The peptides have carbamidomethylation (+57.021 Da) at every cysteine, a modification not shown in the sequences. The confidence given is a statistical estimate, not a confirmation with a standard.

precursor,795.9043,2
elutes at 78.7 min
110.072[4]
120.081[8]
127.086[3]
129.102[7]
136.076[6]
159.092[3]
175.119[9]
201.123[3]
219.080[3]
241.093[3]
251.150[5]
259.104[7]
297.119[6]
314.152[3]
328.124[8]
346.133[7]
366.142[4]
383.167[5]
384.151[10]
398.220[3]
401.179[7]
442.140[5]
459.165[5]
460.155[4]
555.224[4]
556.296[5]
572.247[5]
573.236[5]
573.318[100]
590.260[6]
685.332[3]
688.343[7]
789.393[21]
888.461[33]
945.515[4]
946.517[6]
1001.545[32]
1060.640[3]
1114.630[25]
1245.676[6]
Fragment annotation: 175.119 -> y1 +R; 573.318 -> y5; 688.343 -> y6 +D; 789.393 -> y7 +T; 888.461 -> y8 +V; 1001.545 -> y9 +L; 1114.630 -> y10 +L; 1245.676 -> y11 +M; 259.104 -> b3 +SGN; 346.133 -> b4 +S; 590.260 -> b6 +ML; 556.296 -> y5-NH3; 241.093 -> b3-H2O; 328.124 -> b4-H2O; 459.165 -> b5-H2O; 460.155 -> b5-NH3; 572.247 -> b6-H2O; 573.236 -> b6-NH3; 685.332 -> b7-H2O; 201.123 -> int. VT; 219.080 -> int. SM
Peptide call: SGNSMLLVTDPLGMR, 99%
Calculated mass: 1589.7905 Da | Intensity explained: 76% | Bonds covered: 9 of 14 | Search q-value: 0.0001 | Residues whose order the peaks leave open: S1-N3, P11-M14

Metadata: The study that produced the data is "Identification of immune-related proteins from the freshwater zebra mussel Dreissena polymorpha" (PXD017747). Material from Dreissena polymorpha was analysed. Proteins were subjected to digestion with trypsin. Data acquired on Q Exactive HF.